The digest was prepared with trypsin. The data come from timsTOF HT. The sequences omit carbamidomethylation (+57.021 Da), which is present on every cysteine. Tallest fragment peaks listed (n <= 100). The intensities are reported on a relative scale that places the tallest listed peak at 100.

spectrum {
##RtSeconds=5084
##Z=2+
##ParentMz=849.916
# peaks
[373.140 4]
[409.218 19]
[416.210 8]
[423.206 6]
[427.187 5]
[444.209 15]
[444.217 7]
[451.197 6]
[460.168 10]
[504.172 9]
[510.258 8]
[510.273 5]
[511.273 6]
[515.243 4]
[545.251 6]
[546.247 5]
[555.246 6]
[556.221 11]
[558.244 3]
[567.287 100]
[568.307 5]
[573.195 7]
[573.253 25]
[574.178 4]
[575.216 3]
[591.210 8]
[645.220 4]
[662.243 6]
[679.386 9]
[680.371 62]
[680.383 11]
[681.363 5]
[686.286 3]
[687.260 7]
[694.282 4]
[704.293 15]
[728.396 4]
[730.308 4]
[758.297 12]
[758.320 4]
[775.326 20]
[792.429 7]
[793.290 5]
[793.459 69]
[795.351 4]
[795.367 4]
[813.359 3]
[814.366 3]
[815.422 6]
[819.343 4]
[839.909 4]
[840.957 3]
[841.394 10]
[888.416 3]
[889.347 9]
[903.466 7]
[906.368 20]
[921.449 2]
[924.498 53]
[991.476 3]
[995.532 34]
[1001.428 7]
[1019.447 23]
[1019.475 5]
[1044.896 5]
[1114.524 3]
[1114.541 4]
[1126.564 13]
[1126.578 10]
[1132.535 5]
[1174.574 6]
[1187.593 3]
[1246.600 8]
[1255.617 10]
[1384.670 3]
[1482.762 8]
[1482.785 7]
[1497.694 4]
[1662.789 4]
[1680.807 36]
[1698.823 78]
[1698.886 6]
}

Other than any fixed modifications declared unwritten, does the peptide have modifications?
No reportable modification.

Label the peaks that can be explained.
409.218: y3
427.187: b4-NH3
444.209: b4
460.168: SNEE internal
510.273: y4
555.246: b5-H2O
556.221: b5-NH3
567.287: y5
573.253: b5
680.371: y6
686.286: b6-H2O
687.260: b6-NH3
704.293: b6
758.297: b7-NH3
775.326: b7
793.459: y7
841.394: prec-NH3^2
889.347: b8-NH3
906.368: b8
924.498: y8
995.532: y9
1001.428: b9-H2O
1019.447: b9
1114.524: b10-H2O
1126.578: y10
1132.535: b10
1255.617: y11
1384.670: y12
1698.823: prec

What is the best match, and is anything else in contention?
LSNEEMAMLIGTSFR
Reliability: near certain
Alternatives: -

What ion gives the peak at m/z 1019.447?
m/z 1019.447 is assigned as b9, that is, the first 9 residues (LSNEEMAML), charge 1+.

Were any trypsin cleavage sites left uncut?
No site was missed.